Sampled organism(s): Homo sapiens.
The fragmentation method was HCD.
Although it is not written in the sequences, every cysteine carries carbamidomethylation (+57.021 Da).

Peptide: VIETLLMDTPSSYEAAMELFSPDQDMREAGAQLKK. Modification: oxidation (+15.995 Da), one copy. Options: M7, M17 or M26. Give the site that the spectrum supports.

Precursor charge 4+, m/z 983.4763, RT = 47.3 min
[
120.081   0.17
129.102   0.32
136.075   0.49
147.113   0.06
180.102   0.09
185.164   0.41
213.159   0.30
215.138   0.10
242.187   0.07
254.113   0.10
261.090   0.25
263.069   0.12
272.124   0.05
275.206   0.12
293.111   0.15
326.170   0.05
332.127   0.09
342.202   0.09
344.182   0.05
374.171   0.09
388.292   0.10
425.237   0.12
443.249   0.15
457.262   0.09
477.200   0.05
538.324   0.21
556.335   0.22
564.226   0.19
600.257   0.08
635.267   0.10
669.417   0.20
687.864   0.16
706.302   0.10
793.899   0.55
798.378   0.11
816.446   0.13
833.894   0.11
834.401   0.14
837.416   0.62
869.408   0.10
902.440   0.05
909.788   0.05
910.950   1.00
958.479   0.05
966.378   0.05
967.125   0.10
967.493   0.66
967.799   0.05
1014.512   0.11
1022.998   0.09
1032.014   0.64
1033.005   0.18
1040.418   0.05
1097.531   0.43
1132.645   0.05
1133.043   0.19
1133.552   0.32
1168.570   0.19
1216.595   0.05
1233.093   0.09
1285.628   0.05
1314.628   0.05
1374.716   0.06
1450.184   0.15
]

There is a fit between y19^2 at 1097.531, y20^2 at 1133.043 and y21^2 at 1168.570 and M7, and none between y19^2 at 1097.531, y20^2 at 1133.043 and y21^2 at 1168.570 and M17. y16^2 at 910.950, y17^2 at 967.493 and y18^2 at 1032.014 will fit M7 but will not fit M26. The peptide is VIETLLM(ox)DTPSSYEAAMELFSPDQDMREAGAQLKK, with the modification on M7.

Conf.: very strong
Peak identities:
147.113 y1
275.206 y2
388.292 y3
1374.716 y12
687.864 y12^2
793.899 y14^2
837.416 y15^2
910.950 y16^2
967.493 y17^2
1032.014 y18^2
1097.531 y19^2
1133.043 y20^2
1168.570 y21^2
1233.093 y22^2
1314.628 y23^2
1450.184 y26^2
967.125 y26^3
213.159 b2
342.202 b3
443.249 b4
556.335 b5
669.417 b6
816.446 b7
129.102 y1-18
902.440 y16-17^2
958.479 y17-18^2
1022.998 y18-18^2
425.237 b4-18
538.324 b5-18
1014.512 b9-18
1285.628 b12-18
185.164 a2
215.138 internal TL
242.187 internal LK
254.113 internal PSS-18
261.090 internal ME
263.069 internal M(ox)D
272.124 internal PSS
293.111 internal YE
326.170 internal IET-18
332.127 internal AME
344.182 internal IET
374.171 internal MEL
457.262 internal IETL
477.200 internal LM(ox)DT
564.226 internal PSSYE
635.267 internal PSSYEA
120.081 immonium F
136.075 immonium Y
1133.552 y20^2 isotope